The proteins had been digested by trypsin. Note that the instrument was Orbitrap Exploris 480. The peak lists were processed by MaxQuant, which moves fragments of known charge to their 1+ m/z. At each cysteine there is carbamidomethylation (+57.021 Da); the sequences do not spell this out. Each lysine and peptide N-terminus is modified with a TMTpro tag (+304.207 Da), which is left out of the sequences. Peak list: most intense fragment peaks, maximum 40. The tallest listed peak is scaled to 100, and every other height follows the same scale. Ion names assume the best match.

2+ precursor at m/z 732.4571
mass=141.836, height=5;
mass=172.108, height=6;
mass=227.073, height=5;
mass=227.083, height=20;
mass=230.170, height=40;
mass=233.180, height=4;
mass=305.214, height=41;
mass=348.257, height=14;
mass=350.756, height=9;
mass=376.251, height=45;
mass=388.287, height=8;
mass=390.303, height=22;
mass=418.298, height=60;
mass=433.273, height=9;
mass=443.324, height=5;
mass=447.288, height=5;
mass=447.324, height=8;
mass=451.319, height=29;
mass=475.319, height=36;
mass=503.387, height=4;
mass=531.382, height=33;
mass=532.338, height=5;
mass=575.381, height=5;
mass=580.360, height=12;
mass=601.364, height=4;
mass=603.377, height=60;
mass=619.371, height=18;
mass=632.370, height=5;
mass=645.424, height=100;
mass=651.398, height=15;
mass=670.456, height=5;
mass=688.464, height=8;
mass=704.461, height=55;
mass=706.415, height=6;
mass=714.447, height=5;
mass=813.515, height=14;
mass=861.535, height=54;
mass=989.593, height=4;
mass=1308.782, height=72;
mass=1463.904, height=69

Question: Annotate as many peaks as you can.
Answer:
ion	m/z
intact tag	305.21
a1	348.26
b1	376.25
a2	447.32
y1	451.32
b2	475.32
a3	575.38
y2	580.36
b3	603.38
y3	651.40
b5	813.52
y5	861.54
y6	989.59
precursor	1463.90

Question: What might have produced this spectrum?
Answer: AVQPLAEK (0.99)

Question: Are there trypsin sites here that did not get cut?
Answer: None were missed.